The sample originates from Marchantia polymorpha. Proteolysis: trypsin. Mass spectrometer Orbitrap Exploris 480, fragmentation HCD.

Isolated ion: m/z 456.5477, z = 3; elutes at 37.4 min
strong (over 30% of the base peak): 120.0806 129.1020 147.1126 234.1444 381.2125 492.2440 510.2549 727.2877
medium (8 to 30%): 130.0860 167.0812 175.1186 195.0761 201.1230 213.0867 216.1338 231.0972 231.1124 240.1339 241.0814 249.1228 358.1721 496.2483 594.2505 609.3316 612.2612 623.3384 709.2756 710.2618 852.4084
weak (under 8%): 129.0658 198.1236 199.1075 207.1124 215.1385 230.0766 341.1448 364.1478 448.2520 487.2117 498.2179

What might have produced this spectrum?
EEEKNDLEFSK - 99%

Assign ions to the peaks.
y1 147.11
y2 234.14
y3 381.21
y4 510.25
y5 623.34
y7 852.41
y1-H2O 129.10
y1-NH3 130.09
y2-H2O 216.13
y4-H2O 492.24
b2-H2O 241.08
b4-H2O 498.22
b5-H2O 612.26
b6-H2O 727.29
b6-H2O^2 364.15
a2 231.10
int ND 230.08
int KND 358.17
int EKND 487.21
imm. F 120.08

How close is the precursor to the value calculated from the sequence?
A theoretical m/z of 456.5490 puts the error at -2.9 ppm.